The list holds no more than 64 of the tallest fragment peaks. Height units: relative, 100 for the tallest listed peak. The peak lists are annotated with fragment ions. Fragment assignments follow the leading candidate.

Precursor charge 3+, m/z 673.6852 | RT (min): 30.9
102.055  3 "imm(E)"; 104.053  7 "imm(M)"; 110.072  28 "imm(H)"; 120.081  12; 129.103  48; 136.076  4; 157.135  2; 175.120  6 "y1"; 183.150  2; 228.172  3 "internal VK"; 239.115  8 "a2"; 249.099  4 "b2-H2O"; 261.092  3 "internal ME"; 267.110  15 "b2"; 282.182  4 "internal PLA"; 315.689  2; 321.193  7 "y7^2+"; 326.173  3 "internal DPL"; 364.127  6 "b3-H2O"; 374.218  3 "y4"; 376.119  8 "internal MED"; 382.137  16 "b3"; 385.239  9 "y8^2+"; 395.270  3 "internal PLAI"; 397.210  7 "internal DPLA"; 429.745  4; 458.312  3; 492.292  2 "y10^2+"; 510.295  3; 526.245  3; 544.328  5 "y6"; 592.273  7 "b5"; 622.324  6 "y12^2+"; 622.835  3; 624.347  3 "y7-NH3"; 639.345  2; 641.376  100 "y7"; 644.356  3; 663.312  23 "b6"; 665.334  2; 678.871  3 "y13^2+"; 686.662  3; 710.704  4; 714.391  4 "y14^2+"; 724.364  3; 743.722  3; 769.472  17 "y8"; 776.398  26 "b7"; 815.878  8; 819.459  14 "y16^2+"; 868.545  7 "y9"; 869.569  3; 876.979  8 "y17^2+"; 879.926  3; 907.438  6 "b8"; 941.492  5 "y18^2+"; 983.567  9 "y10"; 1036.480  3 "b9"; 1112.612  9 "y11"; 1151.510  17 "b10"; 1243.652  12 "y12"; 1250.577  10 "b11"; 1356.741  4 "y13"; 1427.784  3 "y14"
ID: HEDPLAIMEDVKPGLAGAR
Conf.: 0.99
Mass error: +4.1 ppm
Explained intensity: 79%
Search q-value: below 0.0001
Protein: UDP-N-acetylmuramoyl-L-alanyl-D-glutamate--2,6-diaminopimelate ligase (murE, Q728U3)
Residues: 410-428
Taxon: Nitratidesulfovibrio vulgaris
Neutral mass: 2018.034 Da

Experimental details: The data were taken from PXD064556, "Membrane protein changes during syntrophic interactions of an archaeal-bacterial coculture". Organisms in this study: Nitratidesulfovibrio vulgaris str. Hildenborough and Methanococcus maripaludis S2. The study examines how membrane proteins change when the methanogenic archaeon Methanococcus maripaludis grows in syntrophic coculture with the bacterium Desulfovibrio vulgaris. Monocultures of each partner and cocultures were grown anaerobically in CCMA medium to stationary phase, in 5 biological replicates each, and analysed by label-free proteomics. The sample: material: whole cells; medium: CCMA medium, anaerobic, 37 °C; time: stationary phase. Proteolysis was carried out with trypsin. The instrument was Orbitrap Exploris 480, and the fragmentation method was HCD.